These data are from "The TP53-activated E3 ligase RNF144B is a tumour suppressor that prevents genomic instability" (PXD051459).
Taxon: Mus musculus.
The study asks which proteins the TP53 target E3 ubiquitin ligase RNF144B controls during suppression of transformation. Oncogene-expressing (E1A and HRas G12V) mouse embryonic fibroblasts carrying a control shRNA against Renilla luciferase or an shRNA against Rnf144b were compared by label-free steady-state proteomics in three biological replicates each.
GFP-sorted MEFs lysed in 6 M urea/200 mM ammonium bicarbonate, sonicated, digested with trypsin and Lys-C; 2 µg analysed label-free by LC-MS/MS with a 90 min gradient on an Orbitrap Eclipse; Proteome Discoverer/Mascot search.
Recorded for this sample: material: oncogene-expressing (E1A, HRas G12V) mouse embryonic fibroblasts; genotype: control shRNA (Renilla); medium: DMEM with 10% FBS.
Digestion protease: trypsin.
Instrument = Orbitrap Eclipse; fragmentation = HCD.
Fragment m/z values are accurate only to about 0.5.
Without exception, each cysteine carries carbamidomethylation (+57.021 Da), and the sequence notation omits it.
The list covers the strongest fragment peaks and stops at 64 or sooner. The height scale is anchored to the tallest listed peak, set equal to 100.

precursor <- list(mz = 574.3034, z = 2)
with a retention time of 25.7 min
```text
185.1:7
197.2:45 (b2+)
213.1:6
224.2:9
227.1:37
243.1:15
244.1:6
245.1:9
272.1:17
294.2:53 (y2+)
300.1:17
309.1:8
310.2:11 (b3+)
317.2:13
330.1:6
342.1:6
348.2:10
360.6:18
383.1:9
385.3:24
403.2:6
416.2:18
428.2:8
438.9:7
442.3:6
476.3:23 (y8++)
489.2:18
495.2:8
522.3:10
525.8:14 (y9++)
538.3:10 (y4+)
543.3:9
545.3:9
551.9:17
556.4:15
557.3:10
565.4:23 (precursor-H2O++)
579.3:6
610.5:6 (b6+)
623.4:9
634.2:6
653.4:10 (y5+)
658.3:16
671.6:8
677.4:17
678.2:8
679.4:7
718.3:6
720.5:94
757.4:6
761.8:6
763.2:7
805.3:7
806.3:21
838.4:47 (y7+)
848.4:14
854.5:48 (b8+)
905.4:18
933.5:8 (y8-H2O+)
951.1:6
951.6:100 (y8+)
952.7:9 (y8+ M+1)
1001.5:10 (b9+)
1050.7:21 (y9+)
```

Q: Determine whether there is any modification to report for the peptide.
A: No modification to report.

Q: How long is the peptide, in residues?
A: It has 10 residues.

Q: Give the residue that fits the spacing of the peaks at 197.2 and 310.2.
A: The observed gap, 113.0, agrees with the residue mass of leucine or isoleucine (L/I), 113.1.

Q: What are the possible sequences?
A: PVLGKDEDFK (prob. 0.99)

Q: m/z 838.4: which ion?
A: m/z 838.4 corresponds to y7+, i.e. the last 7 residues (GKDEDFK), charge 1+.

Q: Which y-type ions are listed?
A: y2, y4, y5, y7, y8 and y9.

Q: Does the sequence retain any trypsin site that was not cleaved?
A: The sequence shows 1: after K5.

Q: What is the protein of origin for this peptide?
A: Bifunctional glutamate/proline--tRNA ligase (Eprs1, Q8CGC7), residues 633 to 642.